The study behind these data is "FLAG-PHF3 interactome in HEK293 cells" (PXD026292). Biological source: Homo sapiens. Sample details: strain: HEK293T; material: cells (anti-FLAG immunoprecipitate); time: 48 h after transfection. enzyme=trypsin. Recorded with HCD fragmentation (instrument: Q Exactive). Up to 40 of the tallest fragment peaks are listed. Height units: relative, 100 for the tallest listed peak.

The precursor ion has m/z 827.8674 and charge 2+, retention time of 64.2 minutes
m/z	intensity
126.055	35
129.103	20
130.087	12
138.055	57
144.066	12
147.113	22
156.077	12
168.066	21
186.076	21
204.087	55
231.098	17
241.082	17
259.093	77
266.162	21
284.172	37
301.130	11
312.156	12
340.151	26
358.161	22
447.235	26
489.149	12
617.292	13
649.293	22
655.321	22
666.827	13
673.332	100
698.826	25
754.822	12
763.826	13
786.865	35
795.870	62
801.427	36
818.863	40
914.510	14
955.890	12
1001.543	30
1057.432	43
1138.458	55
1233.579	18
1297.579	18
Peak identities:
mz,ion
673.332,y5
259.093,b2
795.870,precursor-CH4SO++
818.863,precursor-H2O++
284.172,y2
801.427,y6
1001.543,y8
340.151,b3-H2O
447.235,y3
698.826,y11++
649.293,y10++
147.113,y1
358.161,b3
655.321,y5-H2O
266.162,y2-H2O
129.103,y1-H2O
1297.579,y10
1233.579,y10-CH4SO
231.098,a2
241.082,b2-H2O
914.510,y7
617.292,y10-CH4SO++
666.827,y11-CH4SO++
130.087,y1-NH3
489.149,b4-H2O
754.822,b12++
301.130,int(YH)
Proposed sequence: EEVC(mmts)M(ox)SLKPEYHK [99%]
Chemical formula: C70H111N17O23S3; Theoretical neutral mass: 1653.7201 Da; Mass error: +0.1 ppm; Explained intensity: 66%; Cleavages seen: 9 of 12; Taxon: Homo sapiens; Neutral mass: 1653.720 Da; Residues the ladder does not order: C4-M5, P9-E10